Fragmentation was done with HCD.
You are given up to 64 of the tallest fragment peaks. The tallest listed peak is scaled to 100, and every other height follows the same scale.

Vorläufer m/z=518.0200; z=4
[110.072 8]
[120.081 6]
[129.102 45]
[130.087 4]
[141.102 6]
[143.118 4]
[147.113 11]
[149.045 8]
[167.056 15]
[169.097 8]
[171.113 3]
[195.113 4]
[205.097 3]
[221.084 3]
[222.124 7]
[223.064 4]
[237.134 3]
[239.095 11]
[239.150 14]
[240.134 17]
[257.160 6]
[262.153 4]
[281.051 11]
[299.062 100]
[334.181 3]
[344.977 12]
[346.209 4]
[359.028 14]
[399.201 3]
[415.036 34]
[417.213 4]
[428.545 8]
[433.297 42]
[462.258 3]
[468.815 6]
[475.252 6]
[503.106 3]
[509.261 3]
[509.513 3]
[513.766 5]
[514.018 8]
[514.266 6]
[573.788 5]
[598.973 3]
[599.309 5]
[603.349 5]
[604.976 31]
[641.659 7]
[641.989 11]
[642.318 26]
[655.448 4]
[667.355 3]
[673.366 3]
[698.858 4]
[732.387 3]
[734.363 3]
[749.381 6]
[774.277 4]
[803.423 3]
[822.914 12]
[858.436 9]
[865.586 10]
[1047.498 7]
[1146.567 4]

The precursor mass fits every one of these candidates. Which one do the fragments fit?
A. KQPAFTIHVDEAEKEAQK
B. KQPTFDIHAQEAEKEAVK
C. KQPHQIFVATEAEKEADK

Pick A, KQPAFTIHVDEAEKEAQK.

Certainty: 0.99
Labelled peaks:
ion	m/z
y1-H2O	129.102
y16^3+	604.976
y11^2+	642.318
b2-NH3	240.134
b2-H2O	239.150
y14^2+	822.914
y1	147.113
b17^3+ iso1	641.989
y15^2+	858.436
precursor-NH3^4+ iso1	514.018
y11^3+	428.545
b3-NH3^2+	169.097
immonium H	110.072
b17^3+	641.659
y9	1047.498
precursor-NH3^4+ iso2	514.266
b2	257.160
y13^2+	749.381
b2-H2O^2+	120.081
y4	475.252
y5	603.349
y10^2+	573.788
precursor-NH3^4+	513.766
b16^3+ iso1	599.309
y1-NH3	130.087
y12^2+	698.858
y10	1146.567
y3	346.209
internal PAFT	417.213
b6	673.366
y7	803.423
b16^3+	598.973
y6	732.387
b8^2+	462.258
internal PAFTIH	667.355